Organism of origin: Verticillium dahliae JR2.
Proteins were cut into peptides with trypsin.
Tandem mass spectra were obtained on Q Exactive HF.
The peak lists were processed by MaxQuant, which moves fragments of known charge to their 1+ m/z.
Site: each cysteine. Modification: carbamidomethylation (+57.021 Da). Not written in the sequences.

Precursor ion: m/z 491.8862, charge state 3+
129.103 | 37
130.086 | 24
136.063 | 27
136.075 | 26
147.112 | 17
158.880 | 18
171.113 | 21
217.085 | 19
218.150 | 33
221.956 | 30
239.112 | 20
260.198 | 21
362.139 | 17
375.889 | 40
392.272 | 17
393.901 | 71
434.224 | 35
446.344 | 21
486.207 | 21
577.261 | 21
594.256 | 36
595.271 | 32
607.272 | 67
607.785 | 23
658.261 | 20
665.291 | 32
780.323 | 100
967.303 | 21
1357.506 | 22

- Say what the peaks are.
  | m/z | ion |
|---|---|
| 147.112 | y1 |
| 218.150 | y2 |
| 434.224 | y4 |
| 594.256 | y5 |
| 665.291 | y6 |
| 780.323 | y7 |
| 595.271 | b5 |
| 129.103 | y1-18 |
| 130.086 | y1-17 |
| 577.261 | b5-18 |
| 136.075 | Y immonium |

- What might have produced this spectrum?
  KYSESVDACSEAK [0.90]

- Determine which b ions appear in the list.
  b5.

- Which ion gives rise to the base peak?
  m/z 780.323 is due to y7, that is, the last 7 residues (DACSEAK), charge 1+.

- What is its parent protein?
  STI1 domain-containing protein (BJF96_g9530, A0A2J8DBF0), residues 475 to 487.

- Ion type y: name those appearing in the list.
  y1, y2, y4, y5, y6 and y7.